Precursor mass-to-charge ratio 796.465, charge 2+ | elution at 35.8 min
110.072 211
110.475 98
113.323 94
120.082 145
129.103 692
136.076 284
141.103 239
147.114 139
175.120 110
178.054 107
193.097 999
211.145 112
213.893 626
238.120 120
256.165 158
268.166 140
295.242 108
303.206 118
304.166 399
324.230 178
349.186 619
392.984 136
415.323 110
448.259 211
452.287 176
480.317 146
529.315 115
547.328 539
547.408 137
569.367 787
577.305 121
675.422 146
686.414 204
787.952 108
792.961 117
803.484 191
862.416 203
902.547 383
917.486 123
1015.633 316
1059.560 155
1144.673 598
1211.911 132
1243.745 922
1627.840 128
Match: [+57.0215]-YKVEIVQKPFGVK, 0.80; YK[+57.0215]VEIVQKPFGVK, 0.10
Too few site-determining ions to place the modification firmly.
Protein match: Sucrase-isomaltase, intestinal (si, A0AC58HWA7)
Taxon: Danio rerio
Peak labels (top candidate): 193.097: a1; 1243.745: y11; 129.103: y1-H2O; 349.186: b2; 1144.673: y10; 547.328: y5; 304.166: int(FGV); 902.547: y8; 1015.633: y9; 136.076: imm(Y); 448.259: b3; 686.414: y12++; 803.484: y7; 675.422: y6; 120.082: imm(F); 147.114: y1; 577.305: b4; 303.206: y3; 787.952: p-NH3++

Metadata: The biological source of the sample is Danio rerio. The enzyme used for digestion was trypsin. MS instrument: Q Exactive HF | fragmentation: HCD.